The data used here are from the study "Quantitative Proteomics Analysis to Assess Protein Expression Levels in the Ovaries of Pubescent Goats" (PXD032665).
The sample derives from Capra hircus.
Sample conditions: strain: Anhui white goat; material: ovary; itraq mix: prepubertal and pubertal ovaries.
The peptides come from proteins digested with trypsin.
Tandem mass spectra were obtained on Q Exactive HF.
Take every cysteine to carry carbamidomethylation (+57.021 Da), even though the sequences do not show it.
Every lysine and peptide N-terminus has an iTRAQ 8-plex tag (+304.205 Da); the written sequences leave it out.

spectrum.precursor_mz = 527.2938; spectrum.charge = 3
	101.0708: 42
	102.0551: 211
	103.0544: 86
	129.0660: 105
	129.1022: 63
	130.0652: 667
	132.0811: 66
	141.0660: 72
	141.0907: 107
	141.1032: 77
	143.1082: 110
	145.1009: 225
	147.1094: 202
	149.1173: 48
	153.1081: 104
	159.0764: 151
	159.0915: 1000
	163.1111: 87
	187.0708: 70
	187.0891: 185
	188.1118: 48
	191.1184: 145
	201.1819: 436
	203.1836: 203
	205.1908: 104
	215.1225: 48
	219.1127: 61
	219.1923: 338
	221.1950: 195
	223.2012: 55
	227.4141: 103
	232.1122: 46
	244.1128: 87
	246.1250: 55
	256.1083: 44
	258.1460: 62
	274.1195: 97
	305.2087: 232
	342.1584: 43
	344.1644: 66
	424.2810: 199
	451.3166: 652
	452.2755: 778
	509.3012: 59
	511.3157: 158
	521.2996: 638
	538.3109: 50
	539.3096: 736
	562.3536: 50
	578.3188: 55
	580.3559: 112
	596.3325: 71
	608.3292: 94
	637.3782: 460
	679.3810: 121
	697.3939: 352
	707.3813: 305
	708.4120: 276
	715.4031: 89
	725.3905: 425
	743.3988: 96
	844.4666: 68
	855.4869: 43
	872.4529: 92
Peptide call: FSWFAGEK (very high)
Formula: C62[13C]14H110N16[15N]2O18 | Monoisotopic mass: 1578.8656 Da | Error: -3.8 ppm | Cleavages seen: 7 of 7 | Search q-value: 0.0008 | Measured neutral mass: 1578.860 Da | Residues the ladder does not order: none
Assigned peaks:
159.0915 immonium W
452.2755 b(1)
539.3096 b(2)
451.3166 y(1)
521.2996 precursor-H2O+++
637.3782 y(3)
725.3905 b(3)
697.3939 a(3)
707.3813 b(3)-H2O
708.4120 y(4)
305.2087 tag ion
102.0551 immonium E
424.2810 a(1)
511.3157 a(2)
159.0764 int GE-CO
191.1184 int FA-CO
580.3559 y(2)
129.0660 int AG
274.1195 int SW
872.4529 b(4)
187.0708 int GE
219.1127 int FA
562.3536 y(2)-H2O
256.1083 int SW-H2O
855.4869 y(5)
101.0708 int AG-CO